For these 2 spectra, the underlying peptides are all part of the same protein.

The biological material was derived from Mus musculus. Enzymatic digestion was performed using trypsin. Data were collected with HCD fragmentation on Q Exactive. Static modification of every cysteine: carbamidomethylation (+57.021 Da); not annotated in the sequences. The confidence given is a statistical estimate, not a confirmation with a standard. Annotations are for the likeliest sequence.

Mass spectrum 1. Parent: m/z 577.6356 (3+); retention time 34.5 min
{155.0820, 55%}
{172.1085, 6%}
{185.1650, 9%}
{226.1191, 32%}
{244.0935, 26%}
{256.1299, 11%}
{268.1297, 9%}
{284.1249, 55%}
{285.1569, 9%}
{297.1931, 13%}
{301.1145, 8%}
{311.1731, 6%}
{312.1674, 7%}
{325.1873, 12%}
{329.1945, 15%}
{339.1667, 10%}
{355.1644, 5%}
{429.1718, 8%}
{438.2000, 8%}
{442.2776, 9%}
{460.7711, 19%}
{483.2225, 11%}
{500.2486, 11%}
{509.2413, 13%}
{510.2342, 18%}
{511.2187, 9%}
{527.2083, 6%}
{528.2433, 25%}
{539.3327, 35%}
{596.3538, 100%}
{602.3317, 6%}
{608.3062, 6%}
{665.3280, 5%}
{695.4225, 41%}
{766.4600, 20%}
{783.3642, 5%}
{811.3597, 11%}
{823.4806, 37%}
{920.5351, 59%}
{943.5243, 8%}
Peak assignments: {"y3": 329.1945, "y4": 442.2776, "y5": 539.3327, "y6": 596.3538, "y7": 695.4225, "y8": 766.4600, "y9": 823.4806, "y10": 920.5351, "y10^2": 460.7711, "y13^2": 602.3317, "b3": 244.0935, "b5": 429.1718, "b6": 528.2433, "b9": 811.3597, "y3-NH3": 312.1674, "b6-H2O": 510.2342, "b6-NH3": 511.2187, "a6": 500.2486, "a9": 783.3642, "int PG": 155.0820, "int PGA": 226.1191, "int PGE": 284.1249, "int QGV": 285.1569, "int GDQ": 301.1145, "int GVPG": 311.1731, "int PGAV": 325.1873, "int EPGA": 355.1644, "int PGEPG": 438.2000, "int PGEPGA": 509.2413}
Candidates, best first:
1. AGDQGVPGEPGAVGPLGPR [confident]

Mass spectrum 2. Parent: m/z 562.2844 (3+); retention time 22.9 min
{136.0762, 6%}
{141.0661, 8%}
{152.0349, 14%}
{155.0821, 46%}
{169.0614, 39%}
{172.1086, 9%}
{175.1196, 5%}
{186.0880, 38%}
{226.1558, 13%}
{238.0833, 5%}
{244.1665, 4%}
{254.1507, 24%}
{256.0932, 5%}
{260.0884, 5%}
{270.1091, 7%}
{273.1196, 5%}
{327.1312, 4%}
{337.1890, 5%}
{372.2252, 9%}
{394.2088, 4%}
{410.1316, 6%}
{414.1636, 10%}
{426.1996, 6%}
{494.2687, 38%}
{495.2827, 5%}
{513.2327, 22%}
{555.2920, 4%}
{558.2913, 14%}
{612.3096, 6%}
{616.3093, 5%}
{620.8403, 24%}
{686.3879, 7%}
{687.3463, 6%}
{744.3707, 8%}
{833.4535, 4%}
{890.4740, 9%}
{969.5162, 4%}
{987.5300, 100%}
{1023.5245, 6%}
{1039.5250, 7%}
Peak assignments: {"y2": 244.1665, "y4": 372.2252, "y6": 558.2913, "y7": 686.3879, "y8": 833.4535, "y9": 890.4740, "y10": 987.5300, "y10^2": 494.2687, "y13^2": 620.8403, "b2": 186.0880, "b3": 273.1196, "y2-H2O": 226.1558, "y10-H2O": 969.5162, "b2-NH3": 169.0614, "b3-NH3": 256.0932, "int PG": 155.0821, "int PGV": 254.1507, "int SGD": 260.0884, "int GDP": 270.1091, "int GDPG": 327.1312, "int PGVPGF": 555.2920, "int PGFKGE": 616.3093}
Candidates, best first:
1. GQSGDPGVPGFKGEAGPK [confident]

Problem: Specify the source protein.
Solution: Collagen alpha-2(V) chain (Col5a2, Q3U962).

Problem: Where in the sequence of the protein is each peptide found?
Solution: GQSGDPGVPGFKGEAGPK (463-480), AGDQGVPGEPGAVGPLGPR (690-708).

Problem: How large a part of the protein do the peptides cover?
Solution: 2% of the protein: 37 of 1497 residues.